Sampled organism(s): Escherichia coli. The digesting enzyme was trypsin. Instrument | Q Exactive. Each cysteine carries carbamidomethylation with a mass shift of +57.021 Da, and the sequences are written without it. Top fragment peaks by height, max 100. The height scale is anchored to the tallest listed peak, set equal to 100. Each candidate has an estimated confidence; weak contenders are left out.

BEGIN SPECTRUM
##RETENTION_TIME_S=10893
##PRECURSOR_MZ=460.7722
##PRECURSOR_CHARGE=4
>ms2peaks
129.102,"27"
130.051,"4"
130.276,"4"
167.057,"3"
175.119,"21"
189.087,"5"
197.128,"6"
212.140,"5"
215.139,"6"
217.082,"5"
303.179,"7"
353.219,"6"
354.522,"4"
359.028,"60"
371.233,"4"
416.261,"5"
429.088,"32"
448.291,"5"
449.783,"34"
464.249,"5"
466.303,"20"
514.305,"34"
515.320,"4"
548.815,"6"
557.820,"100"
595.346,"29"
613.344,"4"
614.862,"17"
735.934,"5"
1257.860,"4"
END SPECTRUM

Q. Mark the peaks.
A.
175.12: y1 +R
303.18: y2 +Q
416.26: y3 +I
449.78: y7++
514.31: y8++ +E
557.82: y9++ +S
371.23: b3 +EIK
548.82: y9-H2O++
353.22: b3-H2O
466.30: b4-H2O
595.35: b5-H2O
215.14: a2
189.09: int(SE-CO)
217.08: int(SE)

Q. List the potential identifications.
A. EIKIEISELNRVIQR, 99%

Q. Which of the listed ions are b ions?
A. b3.